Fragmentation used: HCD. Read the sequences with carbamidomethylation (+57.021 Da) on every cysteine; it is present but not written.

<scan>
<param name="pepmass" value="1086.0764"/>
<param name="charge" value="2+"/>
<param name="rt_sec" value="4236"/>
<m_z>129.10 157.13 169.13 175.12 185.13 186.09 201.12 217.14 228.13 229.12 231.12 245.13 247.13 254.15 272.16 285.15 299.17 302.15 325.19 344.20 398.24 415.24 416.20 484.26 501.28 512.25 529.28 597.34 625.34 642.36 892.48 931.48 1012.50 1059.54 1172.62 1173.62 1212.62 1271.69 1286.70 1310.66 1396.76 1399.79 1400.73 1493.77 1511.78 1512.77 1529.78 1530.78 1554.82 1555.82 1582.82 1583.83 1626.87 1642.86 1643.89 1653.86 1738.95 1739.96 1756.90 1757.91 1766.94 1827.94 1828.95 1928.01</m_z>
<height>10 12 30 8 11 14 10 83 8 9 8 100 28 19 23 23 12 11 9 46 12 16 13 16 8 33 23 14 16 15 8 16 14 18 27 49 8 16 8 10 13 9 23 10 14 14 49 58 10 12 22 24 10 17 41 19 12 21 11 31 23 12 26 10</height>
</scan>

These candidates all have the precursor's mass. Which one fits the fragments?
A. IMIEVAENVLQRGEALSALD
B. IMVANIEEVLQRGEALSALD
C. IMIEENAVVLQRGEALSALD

B; IMVANIEEVLQRGEALSALD. How many b and y ions does each candidate match? 10 for A, 19 for B and 11 for C.

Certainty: 99%
Explained peaks:
y2	247.13
y9	931.48
y10	1059.54
y11	1172.62
y12	1271.69
y13	1400.73
y14	1529.78
y15	1642.86
y16	1756.90
y17	1827.94
b2	245.13
b3	344.20
b4	415.24
b5	529.28
b6	642.36
b12	1396.76
b14	1582.82
b15	1653.86
b16	1766.94
y2-H2O	229.12
y14-H2O	1511.78
b5-NH3	512.25
b6-NH3	625.34
a2	217.14
a5	501.28
a14	1554.82
a16	1738.95
AL-CO internal	157.13
AL internal	185.13
AN internal	186.09
LS internal	201.12
NI internal	228.13
MV internal	231.12
ALS-H2O internal	254.15
ALS internal	272.16
VAN internal	285.15
ANI internal	299.17
MVA internal	302.15
VANI internal	398.24
MVAN internal	416.20
y14-H2O M+1	1512.77
y14 M+1	1530.78
a14 M+1	1555.82
b14 M+1	1583.83
a16 M+1	1739.96
y17 M+1	1828.95